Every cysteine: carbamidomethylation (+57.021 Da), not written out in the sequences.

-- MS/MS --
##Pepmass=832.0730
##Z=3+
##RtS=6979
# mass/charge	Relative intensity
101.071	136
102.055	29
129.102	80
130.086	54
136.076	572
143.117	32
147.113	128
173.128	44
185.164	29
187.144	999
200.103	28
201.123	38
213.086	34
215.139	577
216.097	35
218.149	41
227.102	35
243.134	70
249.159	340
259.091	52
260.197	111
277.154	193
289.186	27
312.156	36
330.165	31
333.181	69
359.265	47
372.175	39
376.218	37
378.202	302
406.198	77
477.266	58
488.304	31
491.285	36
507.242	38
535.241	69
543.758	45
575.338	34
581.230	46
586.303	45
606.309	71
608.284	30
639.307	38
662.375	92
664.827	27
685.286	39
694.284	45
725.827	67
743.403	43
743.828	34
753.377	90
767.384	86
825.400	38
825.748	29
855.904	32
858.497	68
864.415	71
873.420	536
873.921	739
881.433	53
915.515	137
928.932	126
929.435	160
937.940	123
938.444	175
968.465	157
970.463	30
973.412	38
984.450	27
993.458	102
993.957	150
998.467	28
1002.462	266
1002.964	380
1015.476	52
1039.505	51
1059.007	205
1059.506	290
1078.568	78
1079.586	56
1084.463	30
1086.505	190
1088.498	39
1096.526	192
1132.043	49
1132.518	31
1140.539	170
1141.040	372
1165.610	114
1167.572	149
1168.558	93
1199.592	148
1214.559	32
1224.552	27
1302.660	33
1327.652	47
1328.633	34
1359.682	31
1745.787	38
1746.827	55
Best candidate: TLYLEEPDSSGHSYGPVSSEVIK
How sure: confident, 99%
Elemental formula: C110H168N26O40; Calculated monoisotopic mass: 2493.1911 Da; Mass error: +2.4 ppm; Matched intensity: 74%; Source protein: Ectonucleotide pyrophosphatase/phosphodiesterase family member 1 (ENPP1, P22413); Protein positions: 369-391; Protein's organism: Homo sapiens
Assigned peaks:
187.144,a2+
873.921,y17++ M+1
215.139,b2+
136.076,imm. Y
873.420,y17++
1002.964,y19++ M+1
1141.040,y21++ M+1
249.159,internal LY-CO
378.202,b3+
1059.506,y20++ M+1
1002.462,y19++
1059.007,y20++
277.154,internal LY
938.444,y18++ M+1
1140.539,y21++
929.435,y18-NH3++
993.957,y19-NH3++
915.515,y9+
147.113,y1+
928.932,y18-H2O++
937.940,y18++
1165.610,y11+
260.197,y2+
993.458,y19-H2O++
662.375,y6+
767.384,y15++
129.102,y1-H2O+
1078.568,y10+
406.198,internal YLE
864.415,y17-H2O++
243.134,internal LE
535.241,internal YLEE
858.497,y8+
130.086,y1-NH3+
259.091,internal EE
359.265,y3+
581.230,internal PDSSGH
372.175,internal LEE
491.285,b4+
227.102,internal EP
575.338,y5+
213.086,internal PD
1302.660,y12+
488.304,y4+
1359.682,y13+
102.055,imm. E

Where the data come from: The origin of the sample is Homo sapiens. Experimental condition: method: Q Exactive, LC-MS/MS. The peptide ions were fragmented by HCD.